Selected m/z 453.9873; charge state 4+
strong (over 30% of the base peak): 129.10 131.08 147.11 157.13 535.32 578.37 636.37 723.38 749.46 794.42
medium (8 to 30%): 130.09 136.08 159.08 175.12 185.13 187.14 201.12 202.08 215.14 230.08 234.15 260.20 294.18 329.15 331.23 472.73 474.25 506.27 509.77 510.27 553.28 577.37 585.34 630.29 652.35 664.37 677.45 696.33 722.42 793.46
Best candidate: KAYFEGVATNFHTLSK
Estimated confidence: good
Theoretical neutral mass: 1811.9206 Da | Precursor error: -0.3 ppm
Interpreted peaks: 129.10 -> y1-H2O | 147.11 -> y1 | 136.08 -> imm Y | 510.27 -> b4 | 130.09 -> y1-NH3 | 696.33 -> b6 | 509.77 -> y9 2+ | 585.34 -> y5 | 234.15 -> y2 | 474.25 -> y8 2+

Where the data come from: Taxonomy: Maribacter sp. MAR_2009_72. Recorded for this sample: strain: MAR_2009_72 (DSM 29384); material: cells; medium: HaHa_100V with 0.3 g/L casamino acids; treatment: galactose; dose: 2 g/L; time: harvest at OD600 0.25. Proteolytic enzyme: trypsin. Instrument used: Q Exactive HF. Fragmentation used: HCD.